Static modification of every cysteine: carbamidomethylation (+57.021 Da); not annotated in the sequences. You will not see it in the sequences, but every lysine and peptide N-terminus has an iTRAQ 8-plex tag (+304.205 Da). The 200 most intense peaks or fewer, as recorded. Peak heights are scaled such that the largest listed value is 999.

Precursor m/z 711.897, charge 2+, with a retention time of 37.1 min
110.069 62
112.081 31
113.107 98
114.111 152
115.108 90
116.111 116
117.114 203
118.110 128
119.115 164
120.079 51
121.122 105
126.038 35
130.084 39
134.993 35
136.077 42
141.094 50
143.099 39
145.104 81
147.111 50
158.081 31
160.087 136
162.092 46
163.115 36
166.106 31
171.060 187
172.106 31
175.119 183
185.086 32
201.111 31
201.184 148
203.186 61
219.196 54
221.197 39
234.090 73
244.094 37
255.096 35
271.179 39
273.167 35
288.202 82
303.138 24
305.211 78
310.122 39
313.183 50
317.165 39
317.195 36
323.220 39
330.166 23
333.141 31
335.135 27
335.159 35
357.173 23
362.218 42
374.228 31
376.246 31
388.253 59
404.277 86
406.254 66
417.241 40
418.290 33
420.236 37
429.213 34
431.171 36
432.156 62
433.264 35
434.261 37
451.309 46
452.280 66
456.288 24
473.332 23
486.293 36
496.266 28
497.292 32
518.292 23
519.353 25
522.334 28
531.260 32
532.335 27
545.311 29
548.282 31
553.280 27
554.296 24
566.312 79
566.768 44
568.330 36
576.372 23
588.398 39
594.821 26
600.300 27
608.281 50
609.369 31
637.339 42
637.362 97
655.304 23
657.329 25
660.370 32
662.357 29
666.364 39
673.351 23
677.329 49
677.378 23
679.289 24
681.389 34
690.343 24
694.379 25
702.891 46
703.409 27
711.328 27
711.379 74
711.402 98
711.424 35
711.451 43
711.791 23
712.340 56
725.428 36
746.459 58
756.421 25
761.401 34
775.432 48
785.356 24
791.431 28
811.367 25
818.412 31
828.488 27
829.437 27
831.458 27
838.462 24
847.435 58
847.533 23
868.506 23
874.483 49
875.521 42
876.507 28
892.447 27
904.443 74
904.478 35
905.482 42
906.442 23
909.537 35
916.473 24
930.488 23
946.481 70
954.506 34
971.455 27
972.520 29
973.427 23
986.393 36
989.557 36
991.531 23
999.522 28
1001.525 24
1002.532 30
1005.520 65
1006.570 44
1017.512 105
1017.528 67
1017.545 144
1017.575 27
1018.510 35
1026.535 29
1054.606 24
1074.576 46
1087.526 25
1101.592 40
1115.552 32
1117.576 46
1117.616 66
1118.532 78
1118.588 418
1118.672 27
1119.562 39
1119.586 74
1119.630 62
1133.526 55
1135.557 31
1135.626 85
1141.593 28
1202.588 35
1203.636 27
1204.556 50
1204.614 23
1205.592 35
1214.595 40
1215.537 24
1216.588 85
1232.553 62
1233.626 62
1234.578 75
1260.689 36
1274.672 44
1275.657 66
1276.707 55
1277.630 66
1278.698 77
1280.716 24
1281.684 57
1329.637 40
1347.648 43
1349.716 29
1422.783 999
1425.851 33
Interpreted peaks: y1 = 175.119 | y2 = 288.202 | y3 = 417.241 | y4 = 548.282 | y5 = 677.329 | y7 = 847.435 | y8 = 904.443 | y9 = 1017.545 | b1 = 406.254 | b2 = 519.353 | b3 = 576.372 | b5 = 746.459 | b6 = 875.521 | b7 = 1006.570 | y2-NH3 = 271.179 | y4-NH3 = 531.260 | y5-H2O++ = 330.166 | y7-H2O = 829.437 | y9-H2O = 999.522 | b8-H2O = 1117.576 | precursor-H2O++ = 702.891 | precursor = 1422.783 | cleaved tag = 305.211 | reporter ion = 113.107 | reporter ion = 114.111 | reporter ion = 115.108 | reporter ion = 116.111 | reporter ion = 117.114 | reporter ion = 118.110 | reporter ion = 119.115 | reporter ion = 121.122
Best candidate: TLGGLEMELR
Confidence in the match: 90%
Share of listed intensity explained: 30% | Cleavages seen: 8 of 9 | Source protein: Hypoxia up-regulated protein 1 (Hyou1, Q9JKR6) | Location: 269-278 | Taxon: Mus musculus

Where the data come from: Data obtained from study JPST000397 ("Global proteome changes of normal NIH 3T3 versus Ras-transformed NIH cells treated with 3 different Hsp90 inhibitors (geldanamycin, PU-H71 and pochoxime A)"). The sample under study is from Mus musculus. Experimental condition: material: cultured fibroblast cells; time: 24 h treatment; medium: DMEM with 10% fetal bovine serum; mixed in run: normal NIH-3T3 and Ras-transformed NIH-3T3 cells treated with vehicle (DMSO), geldanamycin, PU-H71 or pochoxime A. Digestion of the proteins employed trypsin. The instrument in this experiment was TripleTOF 5600.